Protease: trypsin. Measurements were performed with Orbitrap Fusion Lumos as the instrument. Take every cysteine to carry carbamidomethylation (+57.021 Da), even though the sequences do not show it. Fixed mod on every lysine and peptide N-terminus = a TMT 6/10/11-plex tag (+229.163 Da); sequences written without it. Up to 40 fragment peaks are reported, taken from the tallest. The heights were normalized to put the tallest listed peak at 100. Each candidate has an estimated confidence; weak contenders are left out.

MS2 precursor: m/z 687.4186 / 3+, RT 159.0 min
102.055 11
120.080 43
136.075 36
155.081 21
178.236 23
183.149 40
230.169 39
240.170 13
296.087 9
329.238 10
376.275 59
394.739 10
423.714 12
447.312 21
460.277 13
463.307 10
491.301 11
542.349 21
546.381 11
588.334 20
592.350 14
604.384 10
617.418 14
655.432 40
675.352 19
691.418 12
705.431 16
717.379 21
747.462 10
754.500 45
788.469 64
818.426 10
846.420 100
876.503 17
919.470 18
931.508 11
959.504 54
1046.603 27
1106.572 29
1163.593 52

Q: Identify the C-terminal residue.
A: Lysine, symbol K.

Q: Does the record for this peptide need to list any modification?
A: Negative.

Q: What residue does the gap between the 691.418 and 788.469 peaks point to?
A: The separation is 97.051, consistent with proline (P) at residue mass 97.053.

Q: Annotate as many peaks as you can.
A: 376.275 (y1); 491.301 (y2); 604.384 (y3); 691.418 (y4); 788.469 (y5); 394.739 (y5(2+)); 542.349 (b4); 655.432 (b5); 754.500 (b6); 1046.603 (b8); 102.055 (imm E); 136.075 (imm Y); 230.169 (tag ion)

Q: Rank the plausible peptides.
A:
* AAGILVYELLPSLDK - confident

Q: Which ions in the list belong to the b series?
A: b4, b5, b6 and b8.

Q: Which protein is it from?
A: N-acetyl-alpha-glucosaminidase (NAGLU, A0ABI7X4W2), residues 565 to 579.

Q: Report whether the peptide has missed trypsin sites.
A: No missed cleavages.

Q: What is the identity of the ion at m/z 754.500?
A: It is b6 at m/z 754.500: the first 6 residues (AAGILV), charge 1+.